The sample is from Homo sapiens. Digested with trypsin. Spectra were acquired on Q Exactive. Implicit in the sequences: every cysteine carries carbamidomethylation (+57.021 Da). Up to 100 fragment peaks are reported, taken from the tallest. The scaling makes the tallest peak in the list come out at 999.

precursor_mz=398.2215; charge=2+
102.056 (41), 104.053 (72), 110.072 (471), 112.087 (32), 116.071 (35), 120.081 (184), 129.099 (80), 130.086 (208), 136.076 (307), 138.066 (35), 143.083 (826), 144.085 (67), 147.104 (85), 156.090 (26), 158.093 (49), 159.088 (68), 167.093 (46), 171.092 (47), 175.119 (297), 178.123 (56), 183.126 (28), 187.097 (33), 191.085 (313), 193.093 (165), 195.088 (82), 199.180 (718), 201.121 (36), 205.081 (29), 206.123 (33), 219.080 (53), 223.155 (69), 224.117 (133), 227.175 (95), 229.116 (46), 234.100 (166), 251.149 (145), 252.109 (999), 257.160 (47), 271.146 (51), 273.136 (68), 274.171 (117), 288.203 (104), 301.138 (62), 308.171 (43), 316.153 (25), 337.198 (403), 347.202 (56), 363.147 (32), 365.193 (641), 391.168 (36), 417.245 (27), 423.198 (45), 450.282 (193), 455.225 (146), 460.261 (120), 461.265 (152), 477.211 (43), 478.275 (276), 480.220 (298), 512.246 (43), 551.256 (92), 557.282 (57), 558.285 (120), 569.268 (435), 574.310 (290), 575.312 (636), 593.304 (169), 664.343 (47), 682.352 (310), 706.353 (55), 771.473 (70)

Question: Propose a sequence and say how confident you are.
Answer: ILGGHLDA, probability 99%

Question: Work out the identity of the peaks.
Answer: 205.08 y2; 455.23 y4; 512.25 y5; 569.27 y6; 682.35 y7; 227.18 b2; 478.28 b5; 551.26 y6-H2O; 664.34 y7-H2O; 460.26 b5-H2O; 199.18 a2; 450.28 a5; 252.11 internal GGH; 308.17 internal GHL; 365.19 internal LGGH; 423.20 internal GHLD; 110.07 immonium H

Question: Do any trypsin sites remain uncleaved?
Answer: No missed sites.

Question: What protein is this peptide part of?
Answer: Haptoglobin (HP, P00738), residues 162 to 169; the same sequence is also encoded elsewhere (other genes: 1).